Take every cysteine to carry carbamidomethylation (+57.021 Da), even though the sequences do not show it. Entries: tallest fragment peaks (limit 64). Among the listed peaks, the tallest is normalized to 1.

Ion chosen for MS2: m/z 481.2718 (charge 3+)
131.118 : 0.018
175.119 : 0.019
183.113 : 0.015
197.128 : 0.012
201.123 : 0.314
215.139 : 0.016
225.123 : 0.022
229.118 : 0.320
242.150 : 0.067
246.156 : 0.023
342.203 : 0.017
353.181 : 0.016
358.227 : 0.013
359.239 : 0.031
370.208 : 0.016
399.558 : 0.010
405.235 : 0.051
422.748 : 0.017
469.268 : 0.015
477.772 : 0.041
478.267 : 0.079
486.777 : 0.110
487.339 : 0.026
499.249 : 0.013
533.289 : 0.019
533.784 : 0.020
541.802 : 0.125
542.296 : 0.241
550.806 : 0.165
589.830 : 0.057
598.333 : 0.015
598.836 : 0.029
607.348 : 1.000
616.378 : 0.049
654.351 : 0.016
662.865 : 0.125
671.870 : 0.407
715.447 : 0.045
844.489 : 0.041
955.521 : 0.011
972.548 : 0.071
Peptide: VELQQEVEKLAR
Posterior probability: 99%
Modified residues: none; Error: -0.0 ppm; Bonds covered: 11 of 11
Peak annotations:
mz,ion
175.119,y1
246.156,y2
359.239,y3
487.339,y4
616.378,y5
715.447,y6
358.227,y6 2+
844.489,y7
422.748,y7 2+
972.548,y8
486.777,y8 2+
550.806,y9 2+
607.348,y10 2+
405.235,y10 3+
671.870,y11 2+
229.118,b2
342.203,b3
955.521,y8-NH3
477.772,y8-H2O 2+
478.267,y8-NH3 2+
541.802,y9-H2O 2+
662.865,y11-H2O 2+
589.830,b10-H2O 2+
201.123,a2
242.150,int LQ
370.208,int LQQ
499.249,int ELQQ

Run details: Sample details: run type: standard. Which fragmentation method? HCD. No biological sample was used; the peptides were synthesised.